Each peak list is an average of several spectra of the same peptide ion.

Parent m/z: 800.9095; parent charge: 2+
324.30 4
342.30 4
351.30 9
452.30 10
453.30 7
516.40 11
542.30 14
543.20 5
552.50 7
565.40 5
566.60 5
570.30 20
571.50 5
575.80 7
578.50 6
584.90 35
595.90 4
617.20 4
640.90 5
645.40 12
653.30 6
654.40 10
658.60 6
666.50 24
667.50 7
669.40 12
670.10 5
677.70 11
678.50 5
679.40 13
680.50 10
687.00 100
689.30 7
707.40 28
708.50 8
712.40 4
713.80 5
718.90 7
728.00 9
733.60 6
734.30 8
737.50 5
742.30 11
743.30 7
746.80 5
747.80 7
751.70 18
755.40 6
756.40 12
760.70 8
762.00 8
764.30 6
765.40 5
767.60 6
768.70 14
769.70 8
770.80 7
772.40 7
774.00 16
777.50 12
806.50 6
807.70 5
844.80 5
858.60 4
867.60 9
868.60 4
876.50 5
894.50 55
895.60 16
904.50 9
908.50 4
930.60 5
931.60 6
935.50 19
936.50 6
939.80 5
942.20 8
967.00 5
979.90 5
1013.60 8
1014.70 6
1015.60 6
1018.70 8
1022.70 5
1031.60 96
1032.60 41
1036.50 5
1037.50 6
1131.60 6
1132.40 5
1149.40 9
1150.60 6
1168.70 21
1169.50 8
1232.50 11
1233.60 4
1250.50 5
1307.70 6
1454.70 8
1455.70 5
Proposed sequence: VEGFHHVETLTGFK
Probability correct: 0.99
PTMs: none
Elemental formula: C74H109N19O21
Order taken from the database: G3-F4
Explained peaks: 351.30 -> y(3)+, 452.30 -> y(4)+, 516.40 -> y(9)++, 542.30 -> a(5)+, 565.40 -> y(5)+, 570.30 -> b(5)+, 584.90 -> y(10)++, 654.40 -> b(12)++, 666.50 -> y(6)+, 667.50 -> y(6)+ M+1, 679.40 -> a(6)+, 687.00 -> y(12)++, 689.30 -> b(6)-H2O+, 707.40 -> b(6)+, 708.50 -> b(6)+ M+1, 728.00 -> b(13)++, 751.70 -> y(13)++, 777.50 -> y(7)-H2O+, 806.50 -> b(7)+, 876.50 -> y(8)-H2O+, 894.50 -> y(8)+, 895.60 -> y(8)+ M+1, 935.50 -> b(8)+, 936.50 -> b(8)+ M+1, 1013.60 -> y(9)-H2O+, 1014.70 -> y(9)-H2O+ M+1, 1031.60 -> y(9)+, 1032.60 -> y(9)+ M+1, 1036.50 -> b(9)+, 1131.60 -> b(10)-H2O+, 1132.40 -> b(10)-H2O+ M+1, 1168.70 -> y(10)+, 1169.50 -> y(10)+ M+1, 1307.70 -> b(12)+, 1454.70 -> b(13)+, 1455.70 -> b(13)+ M+1

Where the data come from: Sample species: Schizosaccharomyces pombe. Fragmentation = CID. The fragment scans are low resolution (about ±0.5 m/z).